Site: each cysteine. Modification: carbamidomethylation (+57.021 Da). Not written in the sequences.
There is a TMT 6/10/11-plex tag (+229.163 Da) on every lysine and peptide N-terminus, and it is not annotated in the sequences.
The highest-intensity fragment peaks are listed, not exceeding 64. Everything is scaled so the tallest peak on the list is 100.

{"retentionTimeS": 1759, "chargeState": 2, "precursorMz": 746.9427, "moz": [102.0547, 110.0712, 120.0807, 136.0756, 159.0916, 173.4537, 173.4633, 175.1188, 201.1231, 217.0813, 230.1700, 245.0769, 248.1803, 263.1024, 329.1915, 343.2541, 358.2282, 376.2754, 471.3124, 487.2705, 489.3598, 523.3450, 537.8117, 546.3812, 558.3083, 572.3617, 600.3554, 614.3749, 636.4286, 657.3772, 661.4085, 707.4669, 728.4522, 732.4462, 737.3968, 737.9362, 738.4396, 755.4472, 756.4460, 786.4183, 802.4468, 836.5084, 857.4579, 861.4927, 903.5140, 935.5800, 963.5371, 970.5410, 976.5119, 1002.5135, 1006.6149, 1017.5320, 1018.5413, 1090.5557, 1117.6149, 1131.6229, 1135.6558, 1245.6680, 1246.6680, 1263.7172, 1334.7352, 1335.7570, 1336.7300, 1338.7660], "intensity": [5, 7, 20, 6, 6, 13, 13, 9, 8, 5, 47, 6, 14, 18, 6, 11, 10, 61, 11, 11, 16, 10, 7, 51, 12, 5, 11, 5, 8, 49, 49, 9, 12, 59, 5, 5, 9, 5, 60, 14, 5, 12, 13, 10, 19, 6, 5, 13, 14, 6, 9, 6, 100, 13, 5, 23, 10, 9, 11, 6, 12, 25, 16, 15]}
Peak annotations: 376.28: y1+; 523.35: y2+; 636.43: y3+; 707.47: y4+; 836.51: y5+; 935.58: y6+; 1006.61: y7+; 1135.66: y8+; 358.23: b1+; 487.27: b2+; 558.31: b3+; 657.38: b4+; 786.42: b5+; 857.46: b6+; 970.54: b7+; 1117.61: b8+; 737.94: parent-H2O++; 102.05: E immonium; 120.08: F immonium; 230.17: whole tag; 738.44: parent-H2O++ isotope
Call: QEAVEALFK
Conf.: almost certain
Next best: none found
Modified residues: only the fixed ones; Chemical formula: C63[13C]8H115N13[15N]2O19; Monoisotopic mass: 1491.8703 Da; Share of listed intensity explained: 32%; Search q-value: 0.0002; Protein: Protein DOP1B (DOP1B, Q9Y3R5); Organism: Homo sapiens; Order taken from the database: none

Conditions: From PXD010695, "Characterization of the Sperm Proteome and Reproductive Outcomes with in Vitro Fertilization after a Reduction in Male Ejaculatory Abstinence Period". Sampled organism(s): Homo sapiens. Experimental condition: material: sperm from semen; clinical group: normal. Proteolysis was carried out with trypsin. MS instrument: Orbitrap Fusion | fragmentation: HCD.